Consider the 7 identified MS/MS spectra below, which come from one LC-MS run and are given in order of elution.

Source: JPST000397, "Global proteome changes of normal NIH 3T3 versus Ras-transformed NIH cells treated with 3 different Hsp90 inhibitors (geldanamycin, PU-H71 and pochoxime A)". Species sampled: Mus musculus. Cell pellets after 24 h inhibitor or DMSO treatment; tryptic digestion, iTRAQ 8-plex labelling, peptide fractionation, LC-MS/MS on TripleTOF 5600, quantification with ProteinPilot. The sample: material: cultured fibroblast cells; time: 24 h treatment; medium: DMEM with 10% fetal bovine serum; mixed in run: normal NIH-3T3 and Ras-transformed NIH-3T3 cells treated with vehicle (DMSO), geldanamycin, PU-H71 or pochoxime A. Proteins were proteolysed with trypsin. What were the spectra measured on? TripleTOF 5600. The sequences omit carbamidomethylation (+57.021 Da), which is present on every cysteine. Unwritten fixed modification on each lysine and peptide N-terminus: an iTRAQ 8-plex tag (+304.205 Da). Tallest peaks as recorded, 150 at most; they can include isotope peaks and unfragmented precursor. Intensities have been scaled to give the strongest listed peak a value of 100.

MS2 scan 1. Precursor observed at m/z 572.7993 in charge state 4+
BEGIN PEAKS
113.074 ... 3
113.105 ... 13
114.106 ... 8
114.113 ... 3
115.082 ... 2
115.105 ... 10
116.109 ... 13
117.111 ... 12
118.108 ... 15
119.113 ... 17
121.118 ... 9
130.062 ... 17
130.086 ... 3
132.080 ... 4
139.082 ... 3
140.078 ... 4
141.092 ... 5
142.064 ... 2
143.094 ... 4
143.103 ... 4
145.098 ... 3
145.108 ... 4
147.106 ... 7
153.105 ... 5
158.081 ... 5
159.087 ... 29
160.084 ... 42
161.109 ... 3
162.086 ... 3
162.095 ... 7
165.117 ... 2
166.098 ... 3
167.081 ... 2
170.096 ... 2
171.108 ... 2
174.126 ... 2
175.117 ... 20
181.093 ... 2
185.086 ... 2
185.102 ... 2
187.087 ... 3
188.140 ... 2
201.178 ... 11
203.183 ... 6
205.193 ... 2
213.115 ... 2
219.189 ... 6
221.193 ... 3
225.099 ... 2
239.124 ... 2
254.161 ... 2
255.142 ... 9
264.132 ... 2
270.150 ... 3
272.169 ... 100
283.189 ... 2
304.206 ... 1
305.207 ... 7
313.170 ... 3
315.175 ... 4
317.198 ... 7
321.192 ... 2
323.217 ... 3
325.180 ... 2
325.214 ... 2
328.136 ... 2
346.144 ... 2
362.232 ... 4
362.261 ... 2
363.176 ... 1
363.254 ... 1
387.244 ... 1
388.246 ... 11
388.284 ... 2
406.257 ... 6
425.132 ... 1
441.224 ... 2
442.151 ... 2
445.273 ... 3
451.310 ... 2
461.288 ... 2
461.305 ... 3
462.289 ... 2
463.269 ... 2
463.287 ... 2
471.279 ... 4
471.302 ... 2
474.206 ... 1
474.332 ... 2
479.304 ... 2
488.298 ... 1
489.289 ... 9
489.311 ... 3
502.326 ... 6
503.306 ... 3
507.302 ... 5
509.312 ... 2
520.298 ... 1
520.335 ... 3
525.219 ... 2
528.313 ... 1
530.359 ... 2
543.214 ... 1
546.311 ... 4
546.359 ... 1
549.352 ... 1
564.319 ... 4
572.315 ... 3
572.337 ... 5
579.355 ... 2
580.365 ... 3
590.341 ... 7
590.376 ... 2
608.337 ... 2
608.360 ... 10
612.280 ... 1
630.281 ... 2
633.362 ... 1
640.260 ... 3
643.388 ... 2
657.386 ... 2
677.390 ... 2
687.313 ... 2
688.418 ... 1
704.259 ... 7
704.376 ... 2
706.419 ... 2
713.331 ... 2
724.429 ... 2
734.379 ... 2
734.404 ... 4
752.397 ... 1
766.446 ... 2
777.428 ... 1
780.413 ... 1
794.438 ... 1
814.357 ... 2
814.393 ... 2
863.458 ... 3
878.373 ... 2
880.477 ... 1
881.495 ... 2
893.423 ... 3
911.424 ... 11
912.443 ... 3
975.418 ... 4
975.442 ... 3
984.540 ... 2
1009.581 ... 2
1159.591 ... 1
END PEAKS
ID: TTTWSKPTM[Oxidation]QDDPR (confidence 99%)
Calculated monoisotopic mass: 2287.1728 Da | Stretches of unproven order: S5-K6, T8-M9, Q10-D12
Identified fragments: 113.105 reporter | 114.106 reporter | 114.113 reporter | 115.105 reporter | 116.109 reporter | 117.111 reporter | 118.108 reporter | 119.113 reporter | 121.118 reporter | 175.117 y(1) | 254.161 y(2)-H2O | 255.142 y(2)-NH3 | 272.169 y(2) | 346.144 int(PTM[Oxidation]) | 406.257 b(1) | 479.304 a(2) | 489.289 b(2)-H2O | 507.302 b(2) | 580.365 a(3) | 590.341 b(3)-H2O | 608.360 b(3) | 612.280 y(5)-H2O | 630.281 y(5) | 657.386 b(6)^2 | 706.419 int(WSK) | 794.438 b(4) | 863.458 b(5)-H2O | 878.373 y(7) | 975.418 y(8)

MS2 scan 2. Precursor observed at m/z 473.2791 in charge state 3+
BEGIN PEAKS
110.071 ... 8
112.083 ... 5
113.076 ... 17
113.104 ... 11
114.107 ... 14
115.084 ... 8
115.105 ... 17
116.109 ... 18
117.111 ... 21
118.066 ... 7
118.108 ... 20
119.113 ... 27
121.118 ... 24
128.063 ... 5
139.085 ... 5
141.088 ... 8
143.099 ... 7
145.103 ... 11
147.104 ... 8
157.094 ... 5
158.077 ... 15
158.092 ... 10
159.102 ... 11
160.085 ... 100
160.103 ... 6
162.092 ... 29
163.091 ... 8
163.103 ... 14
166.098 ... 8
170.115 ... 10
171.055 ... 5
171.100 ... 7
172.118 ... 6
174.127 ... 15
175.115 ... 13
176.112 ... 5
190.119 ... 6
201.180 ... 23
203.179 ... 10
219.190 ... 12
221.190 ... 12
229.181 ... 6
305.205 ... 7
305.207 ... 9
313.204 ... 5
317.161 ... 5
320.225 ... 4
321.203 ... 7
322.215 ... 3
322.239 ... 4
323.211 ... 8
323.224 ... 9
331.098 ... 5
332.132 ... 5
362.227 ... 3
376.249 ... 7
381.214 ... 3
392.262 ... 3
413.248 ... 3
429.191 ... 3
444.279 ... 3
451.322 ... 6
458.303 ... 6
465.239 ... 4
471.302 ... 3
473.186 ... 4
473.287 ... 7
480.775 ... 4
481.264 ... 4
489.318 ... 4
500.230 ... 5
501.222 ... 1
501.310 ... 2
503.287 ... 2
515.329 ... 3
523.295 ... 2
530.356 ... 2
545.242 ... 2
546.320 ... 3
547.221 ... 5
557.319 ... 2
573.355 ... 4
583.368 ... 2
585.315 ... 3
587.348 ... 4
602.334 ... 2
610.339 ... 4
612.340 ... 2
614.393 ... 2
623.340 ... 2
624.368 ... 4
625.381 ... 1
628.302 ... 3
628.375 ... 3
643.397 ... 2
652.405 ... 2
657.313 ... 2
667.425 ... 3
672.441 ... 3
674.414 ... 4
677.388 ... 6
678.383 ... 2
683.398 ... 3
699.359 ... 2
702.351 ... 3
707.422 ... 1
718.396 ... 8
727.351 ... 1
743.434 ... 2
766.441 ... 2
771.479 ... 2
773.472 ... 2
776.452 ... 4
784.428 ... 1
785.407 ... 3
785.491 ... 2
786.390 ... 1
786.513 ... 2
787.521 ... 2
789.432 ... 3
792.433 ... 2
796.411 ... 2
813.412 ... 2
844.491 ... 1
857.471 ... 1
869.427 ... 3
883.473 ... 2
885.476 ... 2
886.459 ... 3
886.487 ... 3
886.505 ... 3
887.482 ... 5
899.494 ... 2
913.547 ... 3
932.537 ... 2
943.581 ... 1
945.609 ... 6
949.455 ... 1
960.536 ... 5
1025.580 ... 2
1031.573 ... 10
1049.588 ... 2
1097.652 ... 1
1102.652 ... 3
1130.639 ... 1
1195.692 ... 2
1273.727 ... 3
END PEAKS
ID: ARPAMEAVIR (confidence 90%)
Calculated monoisotopic mass: 1416.8178 Da | Stretches of unproven order: none
Identified fragments: 113.104 reporter | 114.107 reporter | 115.105 reporter | 116.109 reporter | 117.111 reporter | 118.108 reporter | 119.113 reporter | 121.118 reporter | 158.092 y(1)-NH3 | 175.115 y(1) | 376.249 b(1) | 458.303 y(4) | 480.775 b(6)^2 | 515.329 b(2)-NH3 | 587.348 y(5) | 718.396 y(6) | 789.432 y(7) | 886.487 y(8) | 932.537 a(6) | 960.536 b(6) | 1025.580 y(9)-NH3 | 1031.573 b(7) | 1130.639 b(8)

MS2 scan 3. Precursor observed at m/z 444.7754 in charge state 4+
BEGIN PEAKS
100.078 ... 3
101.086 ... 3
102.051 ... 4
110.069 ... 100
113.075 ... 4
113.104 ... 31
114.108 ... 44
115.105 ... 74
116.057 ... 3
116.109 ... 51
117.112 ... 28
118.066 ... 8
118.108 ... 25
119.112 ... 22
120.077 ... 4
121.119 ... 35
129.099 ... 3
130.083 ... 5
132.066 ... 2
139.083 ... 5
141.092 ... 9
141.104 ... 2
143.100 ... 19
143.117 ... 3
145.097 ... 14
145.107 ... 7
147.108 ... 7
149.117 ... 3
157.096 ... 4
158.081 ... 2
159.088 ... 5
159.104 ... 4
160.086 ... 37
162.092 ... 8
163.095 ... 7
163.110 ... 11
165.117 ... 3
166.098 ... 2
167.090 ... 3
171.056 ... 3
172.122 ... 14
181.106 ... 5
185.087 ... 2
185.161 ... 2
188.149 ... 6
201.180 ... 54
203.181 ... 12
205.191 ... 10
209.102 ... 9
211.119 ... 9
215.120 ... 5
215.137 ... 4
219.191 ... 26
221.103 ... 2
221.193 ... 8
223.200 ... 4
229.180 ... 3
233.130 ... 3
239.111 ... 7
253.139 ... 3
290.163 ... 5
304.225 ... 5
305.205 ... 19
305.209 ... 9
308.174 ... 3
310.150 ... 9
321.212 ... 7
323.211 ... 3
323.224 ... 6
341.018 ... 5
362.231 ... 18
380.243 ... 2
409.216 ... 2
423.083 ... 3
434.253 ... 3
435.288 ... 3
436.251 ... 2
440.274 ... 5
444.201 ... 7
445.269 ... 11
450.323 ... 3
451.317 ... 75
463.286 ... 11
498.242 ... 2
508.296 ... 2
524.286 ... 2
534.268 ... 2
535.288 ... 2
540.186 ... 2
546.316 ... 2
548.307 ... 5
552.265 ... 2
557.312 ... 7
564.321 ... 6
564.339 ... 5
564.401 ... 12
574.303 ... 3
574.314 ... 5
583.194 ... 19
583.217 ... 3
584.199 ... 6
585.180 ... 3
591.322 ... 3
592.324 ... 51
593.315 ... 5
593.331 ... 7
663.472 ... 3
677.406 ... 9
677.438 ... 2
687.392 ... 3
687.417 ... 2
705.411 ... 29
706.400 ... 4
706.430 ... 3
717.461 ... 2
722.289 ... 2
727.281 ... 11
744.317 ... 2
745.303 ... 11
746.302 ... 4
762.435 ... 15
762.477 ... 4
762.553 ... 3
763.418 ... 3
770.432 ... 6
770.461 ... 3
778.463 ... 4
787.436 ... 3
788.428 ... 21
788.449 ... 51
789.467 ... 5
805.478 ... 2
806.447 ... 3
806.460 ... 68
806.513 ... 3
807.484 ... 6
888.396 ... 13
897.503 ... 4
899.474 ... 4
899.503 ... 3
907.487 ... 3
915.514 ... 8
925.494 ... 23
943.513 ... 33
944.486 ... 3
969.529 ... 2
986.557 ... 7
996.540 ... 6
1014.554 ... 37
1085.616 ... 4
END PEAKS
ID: GTEITHAVVIK (confidence 99%)
Calculated monoisotopic mass: 1775.0766 Da | Stretches of unproven order: none
Identified fragments: 110.069 immonium H | 113.104 reporter | 114.108 reporter | 115.105 reporter | 116.109 reporter | 117.112 reporter | 118.108 reporter | 119.112 reporter | 121.119 reporter | 181.106 int(HA-CO) | 209.102 int(HA) | 215.137 int(IT) | 310.150 int(THA) | 362.231 b(1) | 409.216 int(THAV) | 435.288 a(2) | 440.274 parent-H2O^4 | 451.317 y(1) | 463.286 b(2) | 548.307 b(8)-H2O^2 | 557.312 b(8)^2 | 564.321 a(3) | 564.401 y(2) | 574.314 b(3)-H2O | 592.324 b(3) | 593.331 b(3)+i | 663.472 y(3) | 687.392 b(4)-H2O | 705.411 b(4) | 778.463 a(5) | 788.449 b(5)-H2O | 806.460 b(5) | 915.514 a(6) | 925.494 b(6)-H2O | 943.513 b(6) | 986.557 a(7) | 996.540 b(7)-H2O | 1014.554 b(7)

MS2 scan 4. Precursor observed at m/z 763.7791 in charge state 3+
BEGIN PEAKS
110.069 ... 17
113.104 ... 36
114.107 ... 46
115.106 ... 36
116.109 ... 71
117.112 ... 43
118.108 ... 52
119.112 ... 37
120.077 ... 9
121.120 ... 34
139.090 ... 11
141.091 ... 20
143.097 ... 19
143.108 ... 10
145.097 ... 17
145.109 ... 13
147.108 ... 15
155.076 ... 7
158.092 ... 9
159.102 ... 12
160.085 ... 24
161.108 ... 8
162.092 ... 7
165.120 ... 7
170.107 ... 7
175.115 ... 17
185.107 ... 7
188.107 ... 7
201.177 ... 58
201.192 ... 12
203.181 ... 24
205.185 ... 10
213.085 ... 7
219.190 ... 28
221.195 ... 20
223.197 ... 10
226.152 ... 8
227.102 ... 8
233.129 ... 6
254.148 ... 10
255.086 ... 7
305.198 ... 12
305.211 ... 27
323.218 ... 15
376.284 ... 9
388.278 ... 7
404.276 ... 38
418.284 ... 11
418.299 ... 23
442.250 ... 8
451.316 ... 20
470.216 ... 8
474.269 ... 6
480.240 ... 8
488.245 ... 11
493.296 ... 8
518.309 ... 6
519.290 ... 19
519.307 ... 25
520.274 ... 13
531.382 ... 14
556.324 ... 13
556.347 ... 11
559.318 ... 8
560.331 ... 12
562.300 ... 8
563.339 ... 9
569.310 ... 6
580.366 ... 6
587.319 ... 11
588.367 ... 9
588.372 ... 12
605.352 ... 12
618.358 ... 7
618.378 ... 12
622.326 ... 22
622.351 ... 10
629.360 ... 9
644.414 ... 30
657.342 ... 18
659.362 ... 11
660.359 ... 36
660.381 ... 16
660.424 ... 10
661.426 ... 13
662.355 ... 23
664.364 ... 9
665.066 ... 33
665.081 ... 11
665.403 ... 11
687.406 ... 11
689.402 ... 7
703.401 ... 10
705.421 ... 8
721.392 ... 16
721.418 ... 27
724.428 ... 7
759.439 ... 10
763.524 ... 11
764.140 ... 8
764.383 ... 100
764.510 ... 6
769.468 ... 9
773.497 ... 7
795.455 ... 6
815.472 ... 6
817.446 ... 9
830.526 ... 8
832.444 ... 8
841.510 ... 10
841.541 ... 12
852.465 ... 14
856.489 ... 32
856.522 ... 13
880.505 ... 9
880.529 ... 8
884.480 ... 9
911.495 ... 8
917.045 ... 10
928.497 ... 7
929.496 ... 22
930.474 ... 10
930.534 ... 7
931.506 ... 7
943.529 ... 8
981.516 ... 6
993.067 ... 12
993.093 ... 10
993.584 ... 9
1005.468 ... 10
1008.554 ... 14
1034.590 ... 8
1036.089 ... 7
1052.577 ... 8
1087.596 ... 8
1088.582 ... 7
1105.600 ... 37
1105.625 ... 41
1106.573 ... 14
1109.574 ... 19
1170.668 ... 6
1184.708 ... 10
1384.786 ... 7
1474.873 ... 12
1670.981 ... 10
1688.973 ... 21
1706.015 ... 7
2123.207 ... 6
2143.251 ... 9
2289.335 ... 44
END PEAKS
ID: VSNFKPGVYAVSVTGR (confidence 90%)
Calculated monoisotopic mass: 2288.3102 Da | Stretches of unproven order: S2-N3, G7-V8, S12-R16
Identified fragments: 113.104 reporter | 114.107 reporter | 115.106 reporter | 116.109 reporter | 117.112 reporter | 118.108 reporter | 119.112 reporter | 121.120 reporter | 158.092 y(1)-NH3 | 305.211 whole tag | 376.284 a(1) | 404.276 b(1) | 519.290 y(5) | 605.352 b(3) | 618.358 y(6) | 689.402 y(7) | 769.468 y(12)^2 | 852.465 y(8) | 943.529 y(15)^2 | 1008.554 y(10) | 1087.596 y(11)-H2O | 1088.582 y(11)-NH3 | 1105.600 y(11) | 1184.708 b(5) | 2289.335 parent

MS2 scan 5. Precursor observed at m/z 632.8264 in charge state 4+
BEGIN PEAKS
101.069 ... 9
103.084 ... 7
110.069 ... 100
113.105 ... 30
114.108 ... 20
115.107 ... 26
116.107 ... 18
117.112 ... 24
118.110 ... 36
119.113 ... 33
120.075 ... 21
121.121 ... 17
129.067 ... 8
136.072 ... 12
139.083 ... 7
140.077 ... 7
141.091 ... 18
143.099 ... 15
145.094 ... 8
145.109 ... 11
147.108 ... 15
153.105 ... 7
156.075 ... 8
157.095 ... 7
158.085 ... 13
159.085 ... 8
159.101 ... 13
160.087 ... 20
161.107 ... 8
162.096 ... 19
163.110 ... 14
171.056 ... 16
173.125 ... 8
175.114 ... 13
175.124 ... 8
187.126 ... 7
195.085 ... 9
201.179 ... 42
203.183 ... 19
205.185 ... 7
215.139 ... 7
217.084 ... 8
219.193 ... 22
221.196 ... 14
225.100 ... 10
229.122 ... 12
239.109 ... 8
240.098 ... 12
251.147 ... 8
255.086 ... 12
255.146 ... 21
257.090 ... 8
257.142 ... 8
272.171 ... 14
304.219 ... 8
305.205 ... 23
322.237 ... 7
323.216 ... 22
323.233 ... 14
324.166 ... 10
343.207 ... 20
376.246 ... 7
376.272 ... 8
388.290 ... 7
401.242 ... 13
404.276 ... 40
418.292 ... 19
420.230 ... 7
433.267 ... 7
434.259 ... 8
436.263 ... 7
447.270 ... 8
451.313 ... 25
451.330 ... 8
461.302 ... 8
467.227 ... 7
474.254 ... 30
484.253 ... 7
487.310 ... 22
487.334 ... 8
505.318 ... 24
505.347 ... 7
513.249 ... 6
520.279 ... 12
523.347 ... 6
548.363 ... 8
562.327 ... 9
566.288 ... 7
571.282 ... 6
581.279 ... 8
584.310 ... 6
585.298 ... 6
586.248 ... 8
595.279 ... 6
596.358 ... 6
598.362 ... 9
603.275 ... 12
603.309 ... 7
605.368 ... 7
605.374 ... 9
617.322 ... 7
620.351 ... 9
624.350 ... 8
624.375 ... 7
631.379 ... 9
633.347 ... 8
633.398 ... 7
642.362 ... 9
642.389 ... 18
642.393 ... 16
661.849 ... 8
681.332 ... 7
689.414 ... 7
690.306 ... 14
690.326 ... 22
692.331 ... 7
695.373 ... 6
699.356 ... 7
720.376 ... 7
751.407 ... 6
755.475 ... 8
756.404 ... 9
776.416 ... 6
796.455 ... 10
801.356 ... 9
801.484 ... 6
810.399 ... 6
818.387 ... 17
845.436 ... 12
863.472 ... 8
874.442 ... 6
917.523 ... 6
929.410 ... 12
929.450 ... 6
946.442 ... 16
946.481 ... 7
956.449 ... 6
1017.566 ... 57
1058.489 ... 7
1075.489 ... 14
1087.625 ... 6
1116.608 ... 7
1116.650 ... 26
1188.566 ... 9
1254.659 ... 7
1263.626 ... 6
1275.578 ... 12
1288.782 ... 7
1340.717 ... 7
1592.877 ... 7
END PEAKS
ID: VTHLFDVHSLEQQSEMAPR (confidence 99%)
Calculated monoisotopic mass: 2527.2796 Da | Stretches of unproven order: T2-H3, F5-D6, S14-E15, P18-R19
Identified fragments: 110.069 immonium H | 113.105 reporter | 114.108 reporter | 115.107 reporter | 116.107 reporter | 117.112 reporter | 118.110 reporter | 119.113 reporter | 121.121 reporter | 255.146 y(2)-NH3 | 272.171 y(2) | 324.166 int(VHS) | 343.207 y(3) | 404.276 b(1) | 467.227 int(HSLE) | 474.254 y(4) | 487.310 b(2)-H2O | 513.249 int(HLFD) | 624.375 b(3)-H2O | 642.389 b(3) | 661.849 b(9)-H2O^2 | 690.326 y(6) | 755.475 b(4) | 801.356 y(7)-NH3 | 818.387 y(7) | 929.410 y(8)-NH3 | 946.442 y(8) | 1017.566 b(6) | 1075.489 y(9) | 1116.650 b(7) | 1188.566 y(10) | 1275.578 y(11) | 1340.717 b(9)

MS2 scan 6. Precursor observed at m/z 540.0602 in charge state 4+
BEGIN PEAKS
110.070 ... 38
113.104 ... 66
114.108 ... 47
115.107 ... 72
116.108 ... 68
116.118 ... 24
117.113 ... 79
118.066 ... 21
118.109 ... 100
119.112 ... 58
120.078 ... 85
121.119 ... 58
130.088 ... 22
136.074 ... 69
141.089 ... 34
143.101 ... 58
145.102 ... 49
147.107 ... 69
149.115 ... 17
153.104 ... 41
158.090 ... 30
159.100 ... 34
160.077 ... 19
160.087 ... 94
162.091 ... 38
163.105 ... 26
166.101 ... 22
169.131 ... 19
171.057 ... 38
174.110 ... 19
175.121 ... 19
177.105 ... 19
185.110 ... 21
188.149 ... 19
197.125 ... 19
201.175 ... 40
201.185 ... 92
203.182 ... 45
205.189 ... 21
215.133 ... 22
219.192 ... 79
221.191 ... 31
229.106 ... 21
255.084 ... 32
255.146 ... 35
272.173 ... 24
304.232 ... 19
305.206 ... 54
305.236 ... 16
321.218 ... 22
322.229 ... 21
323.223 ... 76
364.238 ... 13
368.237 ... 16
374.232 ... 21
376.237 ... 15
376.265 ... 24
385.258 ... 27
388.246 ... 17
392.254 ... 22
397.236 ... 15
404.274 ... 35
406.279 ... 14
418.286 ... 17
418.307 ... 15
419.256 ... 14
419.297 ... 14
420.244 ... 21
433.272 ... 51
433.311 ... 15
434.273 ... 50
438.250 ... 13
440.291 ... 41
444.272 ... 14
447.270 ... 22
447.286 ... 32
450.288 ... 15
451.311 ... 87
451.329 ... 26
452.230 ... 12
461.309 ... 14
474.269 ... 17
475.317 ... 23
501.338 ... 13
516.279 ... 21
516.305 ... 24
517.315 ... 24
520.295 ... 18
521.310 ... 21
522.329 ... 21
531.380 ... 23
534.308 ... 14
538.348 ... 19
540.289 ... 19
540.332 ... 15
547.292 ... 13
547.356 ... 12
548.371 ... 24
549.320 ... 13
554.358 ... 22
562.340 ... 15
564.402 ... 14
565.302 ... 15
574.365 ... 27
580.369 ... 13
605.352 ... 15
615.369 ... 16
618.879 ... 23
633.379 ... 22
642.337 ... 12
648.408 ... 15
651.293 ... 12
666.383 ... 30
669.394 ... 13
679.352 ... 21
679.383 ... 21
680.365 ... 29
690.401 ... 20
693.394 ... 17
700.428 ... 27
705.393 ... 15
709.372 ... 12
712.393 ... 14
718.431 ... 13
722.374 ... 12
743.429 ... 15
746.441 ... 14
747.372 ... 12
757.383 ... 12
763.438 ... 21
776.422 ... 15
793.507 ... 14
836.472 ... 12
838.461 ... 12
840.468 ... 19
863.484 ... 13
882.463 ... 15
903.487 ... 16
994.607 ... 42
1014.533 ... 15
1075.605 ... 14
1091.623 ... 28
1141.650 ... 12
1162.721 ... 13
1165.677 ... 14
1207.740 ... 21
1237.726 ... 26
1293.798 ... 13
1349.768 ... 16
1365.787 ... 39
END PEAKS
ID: QKELEEIYMLPR (confidence 99%)
Calculated monoisotopic mass: 2156.2125 Da | Stretches of unproven order: K2-E3
Identified fragments: 113.104 reporter | 114.108 reporter | 115.107 reporter | 116.108 reporter | 116.118 reporter | 117.113 reporter | 118.109 reporter | 119.112 reporter | 121.119 reporter | 136.074 immonium Y | 158.090 y(1)-NH3 | 175.121 y(1) | 255.146 y(2)-NH3 | 272.173 y(2) | 368.237 y(3)-NH3 | 385.258 y(3) | 433.272 b(1) | 516.305 y(4) | 554.358 b(4)^2 | 618.879 b(5)^2 | 679.352 y(5) | 903.487 y(7)-H2O | 994.607 b(3) | 1365.787 b(6)

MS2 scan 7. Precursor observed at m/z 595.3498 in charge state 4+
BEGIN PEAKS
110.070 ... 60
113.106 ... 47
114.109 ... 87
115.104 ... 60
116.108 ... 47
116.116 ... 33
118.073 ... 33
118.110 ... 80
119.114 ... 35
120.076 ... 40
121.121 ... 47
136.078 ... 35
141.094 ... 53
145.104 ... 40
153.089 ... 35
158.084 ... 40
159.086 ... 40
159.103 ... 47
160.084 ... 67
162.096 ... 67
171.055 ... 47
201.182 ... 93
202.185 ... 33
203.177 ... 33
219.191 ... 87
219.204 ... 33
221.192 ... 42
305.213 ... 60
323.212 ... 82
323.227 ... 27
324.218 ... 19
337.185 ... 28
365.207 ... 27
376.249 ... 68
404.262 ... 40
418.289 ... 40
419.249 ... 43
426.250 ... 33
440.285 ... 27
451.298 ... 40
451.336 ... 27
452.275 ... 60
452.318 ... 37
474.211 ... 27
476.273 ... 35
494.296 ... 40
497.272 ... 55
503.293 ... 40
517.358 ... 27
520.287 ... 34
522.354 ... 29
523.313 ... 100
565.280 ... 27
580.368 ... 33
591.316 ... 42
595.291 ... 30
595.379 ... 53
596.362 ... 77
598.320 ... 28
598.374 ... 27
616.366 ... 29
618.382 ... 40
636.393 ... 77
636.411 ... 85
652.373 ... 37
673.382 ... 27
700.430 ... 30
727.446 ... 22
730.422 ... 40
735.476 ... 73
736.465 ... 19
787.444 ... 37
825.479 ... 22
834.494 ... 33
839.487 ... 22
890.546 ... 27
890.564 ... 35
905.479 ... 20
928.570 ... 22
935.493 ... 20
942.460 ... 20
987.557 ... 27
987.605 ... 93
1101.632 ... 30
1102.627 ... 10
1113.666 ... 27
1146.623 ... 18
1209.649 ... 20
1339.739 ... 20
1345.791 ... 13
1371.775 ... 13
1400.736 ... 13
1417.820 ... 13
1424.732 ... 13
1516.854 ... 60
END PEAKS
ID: FAIVLNAMNLPPDKAR (confidence 90%)
Calculated monoisotopic mass: 2377.3765 Da | Stretches of unproven order: L5-A7, M8-L10, P12-R16
Identified fragments: 113.106 reporter | 114.109 reporter | 115.104 reporter | 116.108 reporter | 116.116 reporter | 118.110 reporter | 119.114 reporter | 121.121 reporter | 305.213 whole tag | 452.275 b(1) | 494.296 y(6)^2 | 523.313 b(2) | 618.382 b(3)-H2O | 636.411 b(3) | 673.382 y(9)^2 | 735.476 b(4) | 890.546 y(5) | 987.605 y(6)